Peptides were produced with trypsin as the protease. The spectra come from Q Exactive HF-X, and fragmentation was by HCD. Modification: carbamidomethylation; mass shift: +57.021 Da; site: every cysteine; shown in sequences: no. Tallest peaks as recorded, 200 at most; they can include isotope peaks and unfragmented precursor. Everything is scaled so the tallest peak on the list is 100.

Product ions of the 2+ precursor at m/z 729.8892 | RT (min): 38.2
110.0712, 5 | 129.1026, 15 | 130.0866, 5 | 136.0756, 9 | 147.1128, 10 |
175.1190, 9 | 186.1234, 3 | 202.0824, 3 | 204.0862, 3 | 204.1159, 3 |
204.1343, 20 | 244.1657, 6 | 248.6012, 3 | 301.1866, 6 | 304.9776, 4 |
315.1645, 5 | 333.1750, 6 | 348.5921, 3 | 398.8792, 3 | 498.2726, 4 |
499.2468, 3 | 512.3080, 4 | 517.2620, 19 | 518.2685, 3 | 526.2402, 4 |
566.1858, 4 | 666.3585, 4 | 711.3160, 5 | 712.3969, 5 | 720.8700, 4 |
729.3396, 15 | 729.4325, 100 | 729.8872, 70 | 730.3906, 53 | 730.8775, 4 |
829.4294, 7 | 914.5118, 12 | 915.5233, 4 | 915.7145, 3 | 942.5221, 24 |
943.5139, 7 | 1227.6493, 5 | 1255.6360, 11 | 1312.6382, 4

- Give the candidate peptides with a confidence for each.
  LNNRPAYLPSEGK (confidence 99%)

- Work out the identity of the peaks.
  147.11 (y1) | 204.13 (y2) | 333.18 (y3) | 517.26 (y5) | 498.27 (b4) | 666.36 (b6) | 829.43 (b7) | 942.52 (b8) | 1255.64 (b11) | 1312.64 (b12) | 129.10 (y1-H2O) | 130.09 (y1-NH3) | 186.12 (y2-H2O) | 315.16 (y3-H2O) | 499.25 (y5-H2O) | 914.51 (a8) | 1227.65 (a11) | 720.87 (p-H2O^2+) | 729.89 (p^2+) | 136.08 (Y immonium) | 518.27 (y5 M+1) | 730.39 (p^2+ M+1) | 915.52 (a8 M+1)

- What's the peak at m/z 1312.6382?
  That's b12 at m/z 1312.6382, in other words the first 12 residues (LNNRPAYLPSEG), charge 1+.